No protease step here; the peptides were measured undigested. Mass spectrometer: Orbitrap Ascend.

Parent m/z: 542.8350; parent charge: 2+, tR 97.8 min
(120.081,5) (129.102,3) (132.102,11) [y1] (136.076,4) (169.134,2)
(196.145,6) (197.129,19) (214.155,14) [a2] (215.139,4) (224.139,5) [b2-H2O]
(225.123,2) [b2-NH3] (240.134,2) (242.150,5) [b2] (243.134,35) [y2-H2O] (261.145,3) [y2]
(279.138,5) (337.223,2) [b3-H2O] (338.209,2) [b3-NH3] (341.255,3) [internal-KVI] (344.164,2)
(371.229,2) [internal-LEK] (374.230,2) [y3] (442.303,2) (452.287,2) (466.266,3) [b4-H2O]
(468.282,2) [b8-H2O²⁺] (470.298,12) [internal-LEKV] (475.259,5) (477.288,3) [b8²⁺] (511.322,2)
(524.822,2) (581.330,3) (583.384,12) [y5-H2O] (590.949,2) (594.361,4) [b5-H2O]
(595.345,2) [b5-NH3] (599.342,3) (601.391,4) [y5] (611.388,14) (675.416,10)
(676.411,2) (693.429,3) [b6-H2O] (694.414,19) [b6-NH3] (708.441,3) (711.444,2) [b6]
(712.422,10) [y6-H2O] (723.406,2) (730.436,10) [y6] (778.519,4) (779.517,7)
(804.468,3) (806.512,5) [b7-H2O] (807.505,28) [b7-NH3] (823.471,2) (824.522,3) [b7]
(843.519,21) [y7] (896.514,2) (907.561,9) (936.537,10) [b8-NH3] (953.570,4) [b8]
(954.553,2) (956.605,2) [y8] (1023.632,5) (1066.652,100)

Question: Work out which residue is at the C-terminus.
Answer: Leucine or isoleucine (L/I)

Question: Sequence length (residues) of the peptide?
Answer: Number of residues: 9.

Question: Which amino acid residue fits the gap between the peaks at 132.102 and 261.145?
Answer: That is a gap of 129.043, so it matches glutamate (E) (residue mass 129.043).

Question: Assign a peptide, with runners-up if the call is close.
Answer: {"QLLEKVIEL": 0.99}

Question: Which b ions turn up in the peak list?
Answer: b2, b6, b7 and b8.

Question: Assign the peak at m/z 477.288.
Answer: You are looking at b8²⁺ at m/z 477.288, which corresponds to the first 8 residues (QLLEKVIE), charge 2+.

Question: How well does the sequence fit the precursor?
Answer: Taking 542.8343 as the calculated m/z, the error equals +1.4 ppm.

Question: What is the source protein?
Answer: Ethylmalonyl-CoA decarboxylase (ECHDC1, Q9NTX5), residues 85 to 93.